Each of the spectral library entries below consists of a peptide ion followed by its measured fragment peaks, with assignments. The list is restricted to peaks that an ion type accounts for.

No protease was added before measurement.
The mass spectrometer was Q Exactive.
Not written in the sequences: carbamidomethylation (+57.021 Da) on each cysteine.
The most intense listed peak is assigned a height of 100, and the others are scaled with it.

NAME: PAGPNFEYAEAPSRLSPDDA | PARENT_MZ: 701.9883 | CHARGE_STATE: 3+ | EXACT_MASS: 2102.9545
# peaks
1) '141.102': 7 a2
2) '205.082': 13 y2
3) '226.119': 6 b3
4) '328.114': 17 internal PDD
5) '417.161': 29 y4
6) '420.188': 14 b5-NH3
7) '437.215': 13 b5
8) '479.236': 12 y9(2+)
9) '541.312': 9 internal PSRLS
10) '567.257': 8 b6-NH3
11) '584.283': 24 b6
12) '695.312': 7 b7-H2O
13) '713.325': 49 b7
14) '859.369': 7 b8-NH3
15) '876.390': 27 b8
16) '939.454': 21 y9-H2O
17) '947.427': 21 b9
18) '957.465': 100 y9
19) '1028.502': 18 y10
20) '1076.464': 17 b10
21) '1139.536': 10 y11-H2O
22) '1157.545': 13 y11
$$$$
Reliability: 0.90

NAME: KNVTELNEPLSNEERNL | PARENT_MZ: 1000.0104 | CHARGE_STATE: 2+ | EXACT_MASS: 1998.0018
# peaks
1) '226.118': 5 b2-NH3
2) '243.145': 7 b2
3) '324.204': 5 b3-H2O
4) '342.213': 7 b3
5) '402.247': 7 y3
6) '425.250': 6 b4-H2O
7) '531.291': 8 y4
8) '572.306': 5 b5
9) '668.362': 6 b6-NH3
10) '685.388': 15 b6
11) '774.378': 6 y6
12) '861.413': 7 y7
13) '928.474': 14 b8
14) '974.486': 5 y8
15) '991.003': 6 parent-H2O(2+)
16) '991.500': 21 parent-NH3(2+)
17) '1071.543': 100 y9
18) '1200.582': 31 y10
19) '1314.629': 46 y11
20) '1427.717': 36 y12
21) '1556.746': 12 y13
22) '1657.807': 20 y14
23) '1756.881': 15 y15
$$$$
Reliability: 0.99

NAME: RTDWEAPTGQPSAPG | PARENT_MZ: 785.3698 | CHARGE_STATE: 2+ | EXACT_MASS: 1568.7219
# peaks
1) '157.097': 3 internal PS-CO
2) '167.082': 25 internal PS-H2O
3) '169.097': 5 internal AP
4) '173.092': 96 y2
5) '185.092': 6 internal PS
6) '199.108': 5 internal PT
7) '238.118': 30 internal PTG-H2O
8) '244.129': 9 y3
9) '256.130': 28 internal PTG
10) '373.183': 16 b3
11) '384.188': 26 internal PTGQ
12) '428.216': 13 y5
13) '688.307': 28 b5
14) '731.347': 16 a6
15) '759.342': 58 b6
16) '1014.463': 14 b9
17) '1114.532': 40 a10
18) '1142.522': 100 b10
19) '1326.620': 15 b12
20) '1369.654': 55 a13
21) '1397.648': 43 b13
$$$$
Reliability: 0.99

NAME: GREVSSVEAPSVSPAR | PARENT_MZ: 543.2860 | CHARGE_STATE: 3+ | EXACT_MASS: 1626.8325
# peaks
1) '141.103': 2 internal AP-CO
2) '157.097': 6 internal PS-CO
3) '159.113': 3 internal VS-CO
4) '167.082': 4 internal PS-H2O
5) '169.097': 3 internal AP
6) '175.119': 7 y1
7) '185.092': 8 internal PS
8) '187.108': 2 internal VS
9) '197.104': 2 b2-NH3
10) '201.087': 1 internal EA
11) '201.124': 1 internal EV-CO
12) '214.130': 1 b2
13) '229.119': 3 internal EV
14) '256.129': 3 internal APS
15) '326.148': 2 b3-NH3
16) '326.183': 10 y3-NH3
17) '343.173': 2 b3
18) '343.210': 9 y3
19) '348.196': 2 y7-H2O(2+)
20) '357.201': 29 y7(2+)
21) '371.192': 2 internal PSVS
22) '392.720': 2 y8(2+)
23) '413.215': 3 y4-NH3
24) '414.246': 2 a4
25) '430.242': 26 y4
26) '442.242': 2 b4
27) '511.264': 2 b5-H2O
28) '529.273': 3 b5
29) '529.310': 24 y5
30) '588.311': 5 a6
31) '598.294': 12 b6-H2O
32) '598.334': 2 y6-H2O
33) '616.304': 16 b6
34) '616.343': 40 y6
35) '687.380': 15 a7
36) '695.385': 8 y7-H2O
37) '713.395': 100 y7
38) '715.372': 29 b7
39) '784.432': 13 y8
40) '816.424': 17 a8
41) '826.404': 2 b8-H2O
42) '844.417': 68 b8
43) '887.460': 18 a9
44) '895.468': 2 y9-H2O
45) '913.476': 8 y9
46) '915.454': 27 b9
47) '1081.532': 2 b11-H2O
$$$$
Reliability: 0.99